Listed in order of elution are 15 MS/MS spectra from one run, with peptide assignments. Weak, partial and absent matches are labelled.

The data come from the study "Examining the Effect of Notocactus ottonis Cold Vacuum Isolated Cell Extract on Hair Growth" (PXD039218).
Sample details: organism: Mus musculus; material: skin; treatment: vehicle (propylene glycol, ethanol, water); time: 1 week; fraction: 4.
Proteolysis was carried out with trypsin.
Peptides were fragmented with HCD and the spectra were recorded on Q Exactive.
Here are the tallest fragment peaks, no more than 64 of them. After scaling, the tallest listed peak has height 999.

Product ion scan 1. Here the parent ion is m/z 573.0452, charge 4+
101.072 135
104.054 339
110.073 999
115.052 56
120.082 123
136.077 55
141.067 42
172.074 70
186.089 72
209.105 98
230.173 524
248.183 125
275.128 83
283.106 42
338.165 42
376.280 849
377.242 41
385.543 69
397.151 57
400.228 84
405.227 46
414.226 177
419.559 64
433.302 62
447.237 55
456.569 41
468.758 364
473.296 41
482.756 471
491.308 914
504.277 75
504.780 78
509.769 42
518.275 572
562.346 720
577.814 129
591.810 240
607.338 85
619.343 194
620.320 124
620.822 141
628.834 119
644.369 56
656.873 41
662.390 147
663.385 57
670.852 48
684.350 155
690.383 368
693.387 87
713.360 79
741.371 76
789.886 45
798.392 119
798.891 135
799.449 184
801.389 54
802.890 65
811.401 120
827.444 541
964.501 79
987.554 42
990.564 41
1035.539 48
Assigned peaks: {"101.07": "imm(Q)", "104.05": "imm(M)", "110.07": "imm(H)", "115.05": "int GG", "120.08": "imm(F)", "172.07": "int GN", "186.09": "int GQ", "209.11": "int AH", "230.17": "tag ion", "275.13": "int HH", "376.28": "y1", "377.24": "b1", "414.23": "b6²⁺", "456.57": "b11³⁺", "473.30": "y2-H2O", "482.76": "b7²⁺", "491.31": "y2", "518.28": "b8²⁺", "562.35": "y3", "591.81": "b9²⁺", "619.34": "b4", "620.32": "b10²⁺", "620.82": "b10²⁺ 13C", "662.39": "a5", "684.35": "b11²⁺", "690.38": "b5", "693.39": "y4", "741.37": "b13²⁺", "789.89": "b14-NH3²⁺", "798.39": "b14²⁺", "798.89": "b14²⁺ 13C", "799.45": "a6", "827.44": "b6", "964.50": "b7", "1035.54": "b8"}
What it could be:
- (+229.16)-FGQGAHHAFGQGGNMADK(+229.16) via the M+1 peak, probability 90%
- (+229.16)-FGQGAHHAFGQGGN(+0.98)MADK(+229.16), probability 5%
PTMs: a TMT 6/10/11-plex tag on the N-terminus and a TMT 6/10/11-plex tag on K18 | Protein match: Suprabasin (Sbsn, Q8CIT9) | Measured neutral mass: 2288.152 Da (M+1 peak) | Stretches of unproven order: G2-G4

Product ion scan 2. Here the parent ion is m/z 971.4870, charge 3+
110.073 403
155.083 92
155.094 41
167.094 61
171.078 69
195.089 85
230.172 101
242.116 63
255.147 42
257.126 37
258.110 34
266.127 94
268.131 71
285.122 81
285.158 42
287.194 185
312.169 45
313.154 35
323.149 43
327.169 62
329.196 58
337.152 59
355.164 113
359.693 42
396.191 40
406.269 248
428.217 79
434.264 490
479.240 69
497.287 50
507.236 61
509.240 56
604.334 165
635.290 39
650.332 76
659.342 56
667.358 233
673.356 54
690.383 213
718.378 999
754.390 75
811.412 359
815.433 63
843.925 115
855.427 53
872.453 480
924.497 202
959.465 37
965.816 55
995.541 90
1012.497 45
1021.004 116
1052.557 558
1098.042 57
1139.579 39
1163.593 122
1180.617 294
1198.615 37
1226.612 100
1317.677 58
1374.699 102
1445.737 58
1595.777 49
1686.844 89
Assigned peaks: {"110.07": "imm(H)", "155.08": "int PG", "167.09": "int GH-CO", "171.08": "int P(+15.99)G", "195.09": "int GH", "230.17": "tag ion", "242.12": "int P(+15.99)GA", "255.15": "y2-NH3", "257.13": "int QGA", "258.11": "int P(+15.99)GS", "266.13": "int HQ", "268.13": "int GPP(+15.99)", "285.12": "int P(+15.99)GN", "287.19": "b1", "312.17": "y3-NH3", "313.15": "int P(+15.99)GAA", "323.15": "int GHQ", "329.20": "y3", "355.16": "int PP(+15.99)GS", "396.19": "int P(+15.99)GPAG", "406.27": "a2", "434.26": "b2", "497.29": "y5", "507.24": "int P(+15.99)GAAGH", "509.24": "int PGPP(+15.99)GS", "604.33": "b4", "650.33": "y7-NH3", "659.34": "y14²⁺", "667.36": "y7", "690.38": "a5", "718.38": "b5", "754.39": "y8", "811.41": "y9", "815.43": "b6", "843.93": "y19²⁺", "855.43": "b7-NH3", "872.45": "b7", "924.50": "y10", "959.47": "b19²⁺", "965.82": "prec-NH3³⁺", "995.54": "y11", "1012.50": "y23-NH3²⁺", "1021.00": "y23²⁺", "1052.56": "y12", "1098.04": "y25²⁺", "1139.58": "b10", "1163.59": "y13-NH3", "1180.62": "y13", "1198.62": "a11", "1226.61": "b11", "1317.68": "y14", "1374.70": "y15", "1445.74": "y16", "1595.78": "b16", "1686.84": "y19"}
What it could be:
- (+229.16)-GFP(+15.99)GNPGPP(+15.99)GSP(+15.99)GAAGHQGAIGSP(+15.99)GPAGPR, probability 70%
- anything else, probability 30%
Measured neutral mass: 2911.439 Da

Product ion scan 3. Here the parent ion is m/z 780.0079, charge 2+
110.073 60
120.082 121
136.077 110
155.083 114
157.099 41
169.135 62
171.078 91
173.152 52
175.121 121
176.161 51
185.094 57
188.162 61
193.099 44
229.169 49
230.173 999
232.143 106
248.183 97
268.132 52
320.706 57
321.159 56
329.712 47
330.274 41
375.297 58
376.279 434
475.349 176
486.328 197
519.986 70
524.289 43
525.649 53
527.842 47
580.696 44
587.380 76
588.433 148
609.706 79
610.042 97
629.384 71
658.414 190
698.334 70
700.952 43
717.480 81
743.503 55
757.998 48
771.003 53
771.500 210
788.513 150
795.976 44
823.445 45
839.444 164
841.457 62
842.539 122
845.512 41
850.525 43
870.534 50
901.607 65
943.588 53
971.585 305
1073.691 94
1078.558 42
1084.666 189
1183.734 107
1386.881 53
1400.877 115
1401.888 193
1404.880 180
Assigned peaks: {"230.17": "tag ion", "330.27": "a1", "376.28": "y1", "475.35": "y2", "486.33": "b2", "587.38": "b3", "588.43": "y3", "658.41": "b4", "717.48": "y4", "743.50": "a5", "771.00": "prec-H2O²⁺", "771.50": "b5", "788.51": "y5", "842.54": "b6", "901.61": "y6", "943.59": "a7", "971.59": "b7", "1073.69": "y8", "1084.67": "b8", "1183.73": "b9"}
What it could be:
- K(+229.16)QTALAELVK(+229.16), probability 95%
PTMs: a TMT 6/10/11-plex tag on K1 and a TMT 6/10/11-plex tag on K10 | Protein match: Albumin (Alb, P07724) | Position in protein: 549-558 | Measured neutral mass: 1558.001 Da | Stretches of unproven order: K1-Q2

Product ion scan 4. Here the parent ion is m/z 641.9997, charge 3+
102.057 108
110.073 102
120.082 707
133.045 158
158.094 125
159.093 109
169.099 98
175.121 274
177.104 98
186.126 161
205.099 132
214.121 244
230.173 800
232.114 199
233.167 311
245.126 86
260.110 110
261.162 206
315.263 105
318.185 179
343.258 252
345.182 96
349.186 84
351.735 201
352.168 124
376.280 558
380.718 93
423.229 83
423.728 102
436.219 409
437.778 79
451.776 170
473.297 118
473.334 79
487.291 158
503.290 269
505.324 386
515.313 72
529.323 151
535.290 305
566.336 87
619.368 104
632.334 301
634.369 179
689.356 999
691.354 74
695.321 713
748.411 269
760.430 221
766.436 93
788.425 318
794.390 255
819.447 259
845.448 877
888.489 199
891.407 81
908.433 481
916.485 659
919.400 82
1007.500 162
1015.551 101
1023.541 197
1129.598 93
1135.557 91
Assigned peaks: {"102.06": "imm(E)", "133.05": "imm(C(cam))", "158.09": "y1-NH3", "175.12": "y1", "186.13": "int VN-CO", "214.12": "int VN", "230.17": "tag ion", "232.11": "int VC(+57.02)-CO", "245.13": "y2-NH3", "260.11": "int VC(+57.02)", "315.26": "a1", "343.26": "b1", "349.19": "y3", "436.22": "y4", "503.29": "b2", "535.29": "y5", "632.33": "b3", "689.36": "b4", "695.32": "y6", "760.43": "a5", "788.43": "b5", "794.39": "y7", "845.45": "b6", "888.49": "a7", "891.41": "y8-NH3", "908.43": "y8", "916.49": "b7", "1007.50": "y9", "1015.55": "b8", "1129.60": "b9", "1135.56": "y11"}
What it could be:
- (+229.16)-LC(+57.02)EGVGAVNVC(+57.02)VSSSR via the M+1 peak, probability 99%
PTMs: a TMT 6/10/11-plex tag on the N-terminus, carbamidomethylation on C2 and carbamidomethylation on C11 | Measured neutral mass: 1922.977 Da (M+1 peak) | Stretches of unproven order: none

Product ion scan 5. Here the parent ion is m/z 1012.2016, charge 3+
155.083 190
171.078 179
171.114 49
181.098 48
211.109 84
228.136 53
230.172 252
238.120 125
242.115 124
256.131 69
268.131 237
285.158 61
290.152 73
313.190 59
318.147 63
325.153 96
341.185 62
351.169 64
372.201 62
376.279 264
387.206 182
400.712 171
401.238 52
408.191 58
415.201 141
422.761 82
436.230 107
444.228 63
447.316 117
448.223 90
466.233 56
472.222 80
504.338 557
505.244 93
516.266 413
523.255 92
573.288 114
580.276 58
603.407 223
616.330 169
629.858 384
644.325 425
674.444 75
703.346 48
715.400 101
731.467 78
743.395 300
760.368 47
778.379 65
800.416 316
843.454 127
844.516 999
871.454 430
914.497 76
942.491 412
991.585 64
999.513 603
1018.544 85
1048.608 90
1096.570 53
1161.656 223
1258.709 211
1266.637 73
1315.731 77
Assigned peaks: {"155.08": "int GP", "171.08": "int P(+15.99)G", "171.11": "int AV", "211.11": "int PP(+15.99)", "228.14": "int GAV", "230.17": "tag ion", "238.12": "int GPT-H2O", "242.12": "int P(+15.99)GA", "256.13": "int GPT", "268.13": "int GPP(+15.99)", "285.16": "int GAVG", "318.15": "int P(+15.99)GF", "325.15": "int GPP(+15.99)G", "341.19": "int P(+15.99)GAV", "376.28": "y1", "401.24": "b2", "415.20": "int PP(+15.99)GF", "422.76": "y7²⁺", "447.32": "y2", "466.23": "int PP(+15.99)GPT", "504.34": "y3", "516.27": "b3", "523.26": "int PP(+15.99)GPTG", "573.29": "b4", "603.41": "y4", "616.33": "a5", "629.86": "y11²⁺", "644.33": "b5", "674.44": "y5", "715.40": "a6", "731.47": "y6", "743.40": "b6", "800.42": "b7", "843.45": "a8", "844.52": "y7", "871.45": "b8", "914.50": "a9", "942.49": "b9", "991.59": "y8", "999.51": "b10", "1018.54": "y20²⁺", "1048.61": "y9", "1096.57": "b11", "1161.66": "y10", "1258.71": "y11", "1266.64": "b13", "1315.73": "y12"}
What it could be:
- (+229.16)-GNDGAVGAAGPP(+15.99)GPTGPTGPP(+15.99)GFP(+15.99)GAVGAK(+229.16), probability 70%
- anything else, probability 30%
Measured neutral mass: 3033.583 Da

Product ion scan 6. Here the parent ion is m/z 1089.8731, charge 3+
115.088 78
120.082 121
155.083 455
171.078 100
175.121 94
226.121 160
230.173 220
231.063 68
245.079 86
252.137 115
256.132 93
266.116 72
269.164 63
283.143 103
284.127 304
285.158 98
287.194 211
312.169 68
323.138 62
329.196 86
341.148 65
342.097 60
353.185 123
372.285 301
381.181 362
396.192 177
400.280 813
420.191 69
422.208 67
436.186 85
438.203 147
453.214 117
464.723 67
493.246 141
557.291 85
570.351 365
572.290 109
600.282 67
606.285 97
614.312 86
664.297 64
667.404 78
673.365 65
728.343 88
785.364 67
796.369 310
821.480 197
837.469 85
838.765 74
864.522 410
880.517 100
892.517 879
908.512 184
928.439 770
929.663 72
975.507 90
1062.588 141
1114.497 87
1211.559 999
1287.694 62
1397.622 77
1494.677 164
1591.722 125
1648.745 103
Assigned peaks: {"120.08": "imm(F)", "155.08": "int GP", "171.08": "int P(+15.99)G", "175.12": "y1", "226.12": "int PQ", "230.17": "tag ion", "252.14": "int GPP", "266.12": "int PGE-H2O", "283.14": "int GPQ", "284.13": "int PGE", "287.19": "b1", "312.17": "y3-NH3", "329.20": "y3", "341.15": "int GEPG", "372.29": "a2", "381.18": "int PPGE", "396.19": "int P(+15.99)GPQ", "400.28": "b2", "422.21": "int P(+15.99)GPPG", "438.20": "int PGEPG", "453.21": "int P(+15.99)GPQG", "464.72": "y10²⁺", "493.25": "int P(+15.99)GPPGA", "557.29": "y5", "570.35": "b4", "600.28": "int P(+15.99)GPQGF", "606.29": "y13²⁺", "614.31": "y6", "667.40": "b5", "796.37": "y17²⁺", "821.48": "b7", "864.52": "a8", "892.52": "b8", "928.44": "y10", "1062.59": "b10", "1114.50": "y12", "1211.56": "y13", "1287.69": "b12", "1397.62": "y15", "1494.68": "y16", "1591.72": "y17", "1648.75": "y18"}
What it could be:
- (+229.16)-GLP(+15.99)GPPGAP(+15.99)GPQGFQGPPGEPGEP(+15.99)GGSGPMGPR, probability 70%
- anything else, probability 30%
Measured neutral mass: 3266.597 Da

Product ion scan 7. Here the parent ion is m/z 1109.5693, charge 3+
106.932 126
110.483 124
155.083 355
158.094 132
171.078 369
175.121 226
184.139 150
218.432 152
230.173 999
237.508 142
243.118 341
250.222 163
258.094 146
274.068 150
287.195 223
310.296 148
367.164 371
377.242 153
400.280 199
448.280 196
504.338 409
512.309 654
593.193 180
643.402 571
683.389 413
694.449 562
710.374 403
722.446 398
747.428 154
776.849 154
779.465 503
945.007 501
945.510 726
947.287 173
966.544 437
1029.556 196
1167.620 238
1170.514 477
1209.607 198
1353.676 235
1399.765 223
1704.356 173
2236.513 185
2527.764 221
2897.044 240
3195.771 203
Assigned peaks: {"230.17": "tag ion", "377.24": "b1", "448.28": "b2", "504.34": "y2", "710.37": "b4", "747.43": "y5", "945.01": "y14²⁺", "945.51": "y7-H2O", "1170.51": "b8"}
What it could be:
- (+229.16)-FAFDAC(+57.02)NDVPAPPK(+229.16)ESSASEGADQK(+229.16) via the M+1 peak, probability 90%
PTMs: a TMT 6/10/11-plex tag on the N-terminus, carbamidomethylation on C6, a TMT 6/10/11-plex tag on K14 and a TMT 6/10/11-plex tag on K25 | Measured neutral mass: 3325.686 Da (M+1 peak) | Stretches of unproven order: F3-D4, A5-D8, V9-A11, P12-E20, G21-D23, Q24-K25

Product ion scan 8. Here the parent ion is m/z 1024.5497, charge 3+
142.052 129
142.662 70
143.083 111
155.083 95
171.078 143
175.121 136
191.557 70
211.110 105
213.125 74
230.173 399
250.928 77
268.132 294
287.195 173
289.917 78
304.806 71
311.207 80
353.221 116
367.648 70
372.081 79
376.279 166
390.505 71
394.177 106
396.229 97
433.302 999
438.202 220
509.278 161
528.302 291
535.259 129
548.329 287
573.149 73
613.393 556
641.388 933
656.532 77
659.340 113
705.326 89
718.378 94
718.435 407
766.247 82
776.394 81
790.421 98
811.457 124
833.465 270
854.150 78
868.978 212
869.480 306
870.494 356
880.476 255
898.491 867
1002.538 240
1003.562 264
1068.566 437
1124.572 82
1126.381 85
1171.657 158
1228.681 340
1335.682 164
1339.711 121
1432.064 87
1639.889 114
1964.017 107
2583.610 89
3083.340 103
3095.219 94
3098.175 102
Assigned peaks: {"143.08": "int P(+15.99)G-CO", "155.08": "int GP", "171.08": "int P(+15.99)G", "211.11": "int PP(+15.99)", "230.17": "tag ion", "268.13": "int P(+15.99)GP", "287.20": "b1", "376.28": "y1", "396.23": "int IQGP", "433.30": "y2", "438.20": "int P(+15.99)GPP(+15.99)G", "509.28": "int PP(+15.99)GIQ", "528.30": "b4", "535.26": "int P(+15.99)GPP(+15.99)GP", "548.33": "y3", "613.39": "a5", "641.39": "b5", "718.44": "y5", "811.46": "b7", "833.47": "y6", "868.98": "y16²⁺", "869.48": "y16²⁺ 13C", "870.49": "a8", "880.48": "b8-H2O", "898.49": "b8", "1002.54": "y19²⁺", "1003.56": "y8", "1068.57": "b10", "1171.66": "y10", "1228.68": "y11", "1335.68": "b13", "1339.71": "y12-NH3", "1639.89": "y15"}
What it could be:
- (+229.16)-GPSGLP(+15.99)GSP(+15.99)GPP(+15.99)GPP(+15.99)GIQGPAGLDGLDGK(+229.16), probability 70%
- anything else, probability 30%
Measured neutral mass: 3070.627 Da

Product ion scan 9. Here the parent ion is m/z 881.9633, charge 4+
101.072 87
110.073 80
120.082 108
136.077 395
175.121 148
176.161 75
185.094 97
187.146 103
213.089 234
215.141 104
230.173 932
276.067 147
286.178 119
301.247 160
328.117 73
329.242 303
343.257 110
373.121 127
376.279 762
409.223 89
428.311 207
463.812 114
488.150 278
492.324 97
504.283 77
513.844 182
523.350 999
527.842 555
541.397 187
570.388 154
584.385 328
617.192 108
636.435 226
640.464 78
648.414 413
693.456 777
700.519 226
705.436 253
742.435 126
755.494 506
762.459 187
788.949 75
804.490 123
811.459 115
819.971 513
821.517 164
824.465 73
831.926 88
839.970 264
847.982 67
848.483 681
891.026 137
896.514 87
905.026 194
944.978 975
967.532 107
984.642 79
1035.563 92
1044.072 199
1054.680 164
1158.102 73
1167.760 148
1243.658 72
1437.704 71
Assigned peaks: {"101.07": "imm(Q)", "120.08": "imm(F)", "136.08": "imm(Y)", "185.09": "int DP-CO", "213.09": "int DP", "230.17": "tag ion", "276.07": "int DC(+57.02)", "328.12": "int DPD", "343.26": "b1", "373.12": "int PDC(+57.02)", "376.28": "y1", "463.81": "b4²⁺", "488.15": "int DPDC(+57.02)", "492.32": "b5²⁺", "523.35": "y2", "527.84": "b6²⁺", "584.39": "b7²⁺", "617.19": "int PDC(+57.02)DE", "636.44": "y3", "648.41": "b8²⁺", "693.46": "y4", "700.52": "b2", "705.44": "b9²⁺", "762.46": "b10²⁺", "804.49": "y5-NH3", "811.46": "b11-NH3²⁺", "819.97": "b11²⁺", "821.52": "y5", "839.97": "b12-NH3²⁺", "848.48": "b12²⁺", "896.51": "b13-NH3²⁺", "905.03": "b13²⁺", "1035.56": "b15-NH3²⁺", "1044.07": "b15²⁺", "1054.68": "b6", "1167.76": "b7", "1437.70": "y10"}
What it could be:
- (+229.16)-IK(+229.16)PEGAIQNNDGLYDPDC(+57.02)DEQGLFK(+229.16) via the M+1 peak, probability 99%
PTMs: a TMT 6/10/11-plex tag on the N-terminus, a TMT 6/10/11-plex tag on K2, carbamidomethylation on C18 and a TMT 6/10/11-plex tag on K25 | Protein match: Epithelial cell adhesion molecule (Epcam, Q99JW5) | Position in protein: 82-106 | Measured neutral mass: 3523.824 Da (M+1 peak) | Stretches of unproven order: P3-E4, Y14-D15, P16-E20

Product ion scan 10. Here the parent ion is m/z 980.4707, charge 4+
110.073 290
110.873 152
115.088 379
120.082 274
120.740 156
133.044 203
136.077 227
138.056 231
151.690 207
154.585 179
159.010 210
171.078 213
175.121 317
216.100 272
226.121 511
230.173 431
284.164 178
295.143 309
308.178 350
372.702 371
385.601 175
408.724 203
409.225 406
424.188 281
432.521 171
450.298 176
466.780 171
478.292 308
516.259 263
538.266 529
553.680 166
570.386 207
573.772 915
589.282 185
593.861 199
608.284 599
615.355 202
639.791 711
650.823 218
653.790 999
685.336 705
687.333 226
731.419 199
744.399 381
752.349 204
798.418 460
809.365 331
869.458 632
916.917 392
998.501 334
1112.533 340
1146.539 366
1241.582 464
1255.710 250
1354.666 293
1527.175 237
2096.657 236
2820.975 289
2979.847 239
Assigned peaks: {"110.07": "imm(H)", "120.08": "imm(F)", "133.04": "imm(C(cam))", "136.08": "imm(Y)", "175.12": "y1", "216.10": "int SQ", "226.12": "int PQ", "230.17": "tag ion", "308.18": "b3²⁺", "372.70": "b4²⁺", "409.23": "y3", "450.30": "a2", "478.29": "b2", "516.26": "b7²⁺", "538.27": "y4", "573.77": "b8²⁺", "615.36": "b3", "653.79": "b9²⁺", "685.34": "y5", "744.40": "b4", "798.42": "y6", "809.37": "b12-NH3²⁺", "869.46": "y7", "916.92": "b15-NH3²⁺", "998.50": "y8", "1112.53": "y9", "1146.54": "b8", "1241.58": "y10", "1354.67": "y11"}
What it could be:
- (+229.16)-TFHEASEDC(+57.02)ISQGGTLGTPQSELENEALFEYAR via the M+3 peak, probability 95%
PTMs: a TMT 6/10/11-plex tag on the N-terminus and carbamidomethylation on C9 | Protein match: Tetranectin (Clec3b, P43025) | Position in protein: 90-122 | Measured neutral mass: 3917.854 Da (M+3 peak) | Stretches of unproven order: T1-F2, A5-E7, I10-E22, Y31-A32

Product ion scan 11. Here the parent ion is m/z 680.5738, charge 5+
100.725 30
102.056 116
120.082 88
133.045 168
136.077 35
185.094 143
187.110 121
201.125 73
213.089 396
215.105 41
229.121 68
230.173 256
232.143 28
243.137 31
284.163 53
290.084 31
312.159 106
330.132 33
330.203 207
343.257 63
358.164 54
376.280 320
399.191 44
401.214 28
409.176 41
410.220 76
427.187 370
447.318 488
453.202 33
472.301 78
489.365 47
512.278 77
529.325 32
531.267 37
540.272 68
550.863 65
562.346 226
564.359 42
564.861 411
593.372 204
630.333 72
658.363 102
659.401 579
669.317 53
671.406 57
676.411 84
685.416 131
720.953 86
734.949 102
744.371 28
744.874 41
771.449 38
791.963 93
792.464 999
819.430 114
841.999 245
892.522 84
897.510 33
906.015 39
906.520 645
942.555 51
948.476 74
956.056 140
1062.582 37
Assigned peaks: {"102.06": "imm(E)", "133.05": "imm(C(cam))", "185.09": "int PS", "187.11": "int SV", "201.13": "int VE-CO", "213.09": "int PD", "215.11": "int VD", "229.12": "int VE", "230.17": "tag ion", "243.14": "int EL", "284.16": "int PSV", "290.08": "int EC(+57.02)", "312.16": "int VPD", "330.13": "int DVD", "330.20": "y4²⁺", "343.26": "b1", "358.16": "int DLE", "376.28": "y1", "399.19": "int PSVD", "401.21": "y5-H2O²⁺", "410.22": "y5²⁺", "427.19": "int PDVD", "447.32": "y2", "472.30": "b2", "529.33": "b3", "540.27": "int PDVDL", "562.35": "y3", "564.86": "b6²⁺", "593.37": "b7²⁺", "658.36": "b4", "659.40": "y4", "669.32": "int PDVDLE", "676.41": "b9-H2O²⁺", "685.42": "b9²⁺", "734.95": "b10²⁺", "744.37": "y11²⁺", "744.87": "y11²⁺ 13C", "771.45": "b5", "792.46": "b11²⁺", "819.43": "y5", "842.00": "b12²⁺", "897.51": "b13-H2O²⁺", "906.52": "b13²⁺", "948.48": "y6", "956.06": "b14²⁺"}
What it could be:
- (+229.16)-LEGELK(+229.16)GPSVDVEVPDVDLEC(+57.02)PDAK(+229.16) via the M+1 peak, probability 99%
PTMs: a TMT 6/10/11-plex tag on the N-terminus, a TMT 6/10/11-plex tag on K6, carbamidomethylation on C21 and a TMT 6/10/11-plex tag on K25 | Protein match: AHNAK nucleoprotein (Ahnak, E9Q616) | Measured neutral mass: 3397.833 Da (M+1 peak) | Stretches of unproven order: P8-S9, P15-L19

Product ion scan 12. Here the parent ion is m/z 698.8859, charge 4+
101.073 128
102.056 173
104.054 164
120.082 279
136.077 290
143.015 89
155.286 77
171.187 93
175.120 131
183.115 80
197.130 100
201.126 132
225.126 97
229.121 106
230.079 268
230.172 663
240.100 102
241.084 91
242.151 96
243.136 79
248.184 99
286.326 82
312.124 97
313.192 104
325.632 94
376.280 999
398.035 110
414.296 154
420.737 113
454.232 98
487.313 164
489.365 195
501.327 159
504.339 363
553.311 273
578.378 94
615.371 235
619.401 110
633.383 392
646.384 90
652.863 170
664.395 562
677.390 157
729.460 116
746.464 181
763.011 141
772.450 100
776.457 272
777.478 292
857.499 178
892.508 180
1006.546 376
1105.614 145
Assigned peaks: {"101.07": "imm(Q)", "102.06": "imm(E)", "136.08": "imm(Y)", "201.13": "int LD-CO", "225.13": "int LE-H2O", "229.12": "int LD", "230.08": "int DN", "230.17": "tag ion", "242.15": "int LQ", "243.14": "int LE", "313.19": "int QAL", "376.28": "y1", "414.30": "b2", "487.31": "y2-NH3", "501.33": "b3", "504.34": "y2", "615.37": "y3-H2O", "633.38": "y3", "646.38": "b4-H2O", "664.40": "b4", "746.46": "y4", "777.48": "b5", "892.51": "b6", "1006.55": "b7", "1105.61": "b8"}
What it could be:
- (+229.16)-LASYLDNVQALQEANADLEQK(+229.16) via the M+1 peak, probability 98%
PTMs: a TMT 6/10/11-plex tag on the N-terminus and a TMT 6/10/11-plex tag on K21 | Protein match: Keratin, type I cytoskeletal 25 (Krt25, Q8VCW2) | Position in protein: 86-106 | Measured neutral mass: 2791.514 Da (M+1 peak) | Stretches of unproven order: L1-A2, Q9-D17

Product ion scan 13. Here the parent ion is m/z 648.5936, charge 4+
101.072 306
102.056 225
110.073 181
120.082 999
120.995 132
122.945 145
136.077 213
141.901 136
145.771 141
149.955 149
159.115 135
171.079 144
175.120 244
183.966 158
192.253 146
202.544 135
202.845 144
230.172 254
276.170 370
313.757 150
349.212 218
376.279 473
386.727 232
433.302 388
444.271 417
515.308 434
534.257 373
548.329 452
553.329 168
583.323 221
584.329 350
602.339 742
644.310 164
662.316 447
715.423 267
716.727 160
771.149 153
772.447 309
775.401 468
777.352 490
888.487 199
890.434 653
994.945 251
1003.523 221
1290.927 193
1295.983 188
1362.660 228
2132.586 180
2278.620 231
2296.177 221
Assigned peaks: {"101.07": "imm(Q)", "102.06": "imm(E)", "175.12": "y1", "230.17": "tag ion", "276.17": "y2", "444.27": "b2", "515.31": "b3", "534.26": "y4", "584.33": "b4-H2O", "602.34": "b4", "644.31": "y5-H2O", "662.32": "y5", "715.42": "b5", "772.45": "b6", "775.40": "y6", "888.49": "y7", "2296.18": "b19-H2O"}
What it could be:
- (+229.16)-DVASLGSQLQDTQELLQEETR via the M+2 peak, probability 98%
PTMs: a TMT 6/10/11-plex tag on the N-terminus | Protein match: Myosin-11 (Myh11, O08638) | Position in protein: 1309-1329 | Measured neutral mass: 2590.345 Da (M+2 peak) | Stretches of unproven order: D1-V2, S7-E14

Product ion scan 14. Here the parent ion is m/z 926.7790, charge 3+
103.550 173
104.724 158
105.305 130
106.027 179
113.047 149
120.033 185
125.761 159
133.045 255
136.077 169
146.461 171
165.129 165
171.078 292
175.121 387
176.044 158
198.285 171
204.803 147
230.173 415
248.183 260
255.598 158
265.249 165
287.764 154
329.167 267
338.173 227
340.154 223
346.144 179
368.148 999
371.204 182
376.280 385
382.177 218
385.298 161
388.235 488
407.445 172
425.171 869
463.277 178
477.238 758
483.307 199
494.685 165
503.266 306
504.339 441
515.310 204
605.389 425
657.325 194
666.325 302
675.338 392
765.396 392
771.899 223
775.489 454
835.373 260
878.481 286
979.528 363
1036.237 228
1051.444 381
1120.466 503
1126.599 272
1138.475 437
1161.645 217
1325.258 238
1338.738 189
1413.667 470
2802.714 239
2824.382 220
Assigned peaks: {"133.05": "imm(C(cam))", "136.08": "imm(Y)", "175.12": "y1", "230.17": "tag ion", "371.20": "y3-NH3", "388.24": "y3", "477.24": "b2", "503.27": "y4", "657.33": "b4-H2O", "666.33": "y5", "675.34": "b4", "765.40": "y6", "835.37": "b5", "878.48": "y7", "979.53": "y8", "1051.44": "b7", "1120.47": "b8-H2O", "1126.60": "y9", "1138.48": "b8", "1413.67": "y12"}
What it could be:
- (+229.16)-SC(+57.02)PTC(+57.02)TDSLLN(+0.98)GDFTIVYDVNR via the M+1 peak, probability 90%
PTMs: a TMT 6/10/11-plex tag on the N-terminus, carbamidomethylation on C2, carbamidomethylation on C5 and deamidation on N11 | Protein match: Inter-alpha-trypsin inhibitor heavy chain H3 (Itih3, Q61704) | Position in protein: 235-256 | Measured neutral mass: 2777.315 Da (M+1 peak) | Stretches of unproven order: S1-C2, P3-T4, T6-D7, N11-D13, V20-N21

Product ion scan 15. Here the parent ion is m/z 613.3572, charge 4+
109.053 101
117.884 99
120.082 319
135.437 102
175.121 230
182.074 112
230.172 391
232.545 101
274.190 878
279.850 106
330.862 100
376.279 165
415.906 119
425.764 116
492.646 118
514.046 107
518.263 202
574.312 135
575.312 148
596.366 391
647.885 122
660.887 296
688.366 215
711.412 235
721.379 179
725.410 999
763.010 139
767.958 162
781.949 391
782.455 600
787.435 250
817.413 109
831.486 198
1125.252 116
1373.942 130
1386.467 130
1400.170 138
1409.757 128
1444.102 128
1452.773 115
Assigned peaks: {"120.08": "imm(F)", "175.12": "y1", "230.17": "tag ion", "274.19": "y2", "518.26": "y4", "574.31": "b3", "575.31": "b3 13C", "596.37": "b6²⁺", "660.89": "b7²⁺", "688.37": "y6", "721.38": "b4", "725.41": "b8²⁺", "781.95": "b9²⁺", "782.46": "b9²⁺ 13C", "787.44": "y7", "831.49": "b10²⁺"}
What it could be:
- (+229.16)-ESQFLK(+229.16)EELVVAVEDVR via the M+2 peak, probability 99%
PTMs: a TMT 6/10/11-plex tag on the N-terminus and a TMT 6/10/11-plex tag on K6 | Protein match: Catenin alpha-1 (Ctnna1, P26231) | Position in protein: 82-98 | Measured neutral mass: 2449.400 Da (M+2 peak) | Stretches of unproven order: E1-Q3, L5-K6, A12-V13, E14-D15